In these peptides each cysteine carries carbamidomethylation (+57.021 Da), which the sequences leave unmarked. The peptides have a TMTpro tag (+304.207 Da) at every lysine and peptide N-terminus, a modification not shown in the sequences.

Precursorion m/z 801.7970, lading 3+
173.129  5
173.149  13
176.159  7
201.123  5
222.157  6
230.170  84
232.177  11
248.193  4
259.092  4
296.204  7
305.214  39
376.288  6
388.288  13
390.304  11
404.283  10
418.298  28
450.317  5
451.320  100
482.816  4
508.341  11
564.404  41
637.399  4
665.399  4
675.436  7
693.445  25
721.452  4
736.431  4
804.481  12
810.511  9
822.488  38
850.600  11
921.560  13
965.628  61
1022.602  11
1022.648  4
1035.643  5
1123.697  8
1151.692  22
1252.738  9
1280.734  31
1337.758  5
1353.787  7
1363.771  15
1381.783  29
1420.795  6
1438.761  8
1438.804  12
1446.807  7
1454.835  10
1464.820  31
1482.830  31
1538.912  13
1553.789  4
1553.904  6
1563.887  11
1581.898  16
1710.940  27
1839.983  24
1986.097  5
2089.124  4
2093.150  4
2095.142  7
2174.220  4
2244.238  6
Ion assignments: 451.320 [y1]; 564.404 [y2]; 693.445 [y3]; 822.488 [y4]; 921.560 [y5]; 1022.602 [y6]; 1438.761 [y10]; 1553.789 [y11]; 1986.097 [y12]; 418.298 [b1]; 850.600 [b2]; 965.628 [b3]; 1022.648 [b4]; 1151.692 [b5]; 1280.734 [b6]; 1381.783 [b7]; 1482.830 [b8]; 1581.898 [b9]; 1710.940 [b10]; 1839.983 [b11]; 675.436 [y3-18]; 804.481 [y4-18]; 1363.771 [b7-18]; 1464.820 [b8-18]; 1563.887 [b9-18]; 390.304 [a1]; 1123.697 [a5]; 1252.738 [a6]; 1353.787 [a7]; 1454.835 [a8]; 1553.904 [a9]; 173.129 [int(TV-28)]; 201.123 [int(TV)]; 259.092 [int(EE)]; 305.214 [tag ion]
Shortlist:
1. LKDGEETTVEEIK - 0.99
Modifications: only the fixed ones; Monoisotopic mass: 2402.3726 Da; Error: -1.4 ppm; Matched intensity: 72%; Cleavages seen: 12 of 12; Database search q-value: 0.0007; Protein: Medium-chain acyl-CoA ligase ACSF2, mitochondrial (ACSF2, Q96CM8); Observed mass: 2402.369 Da; Stretches of unproven order: none

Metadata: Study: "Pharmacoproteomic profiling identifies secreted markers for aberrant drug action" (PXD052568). Material from Homo sapiens was analysed. Peptides were generated by digestion with trypsin.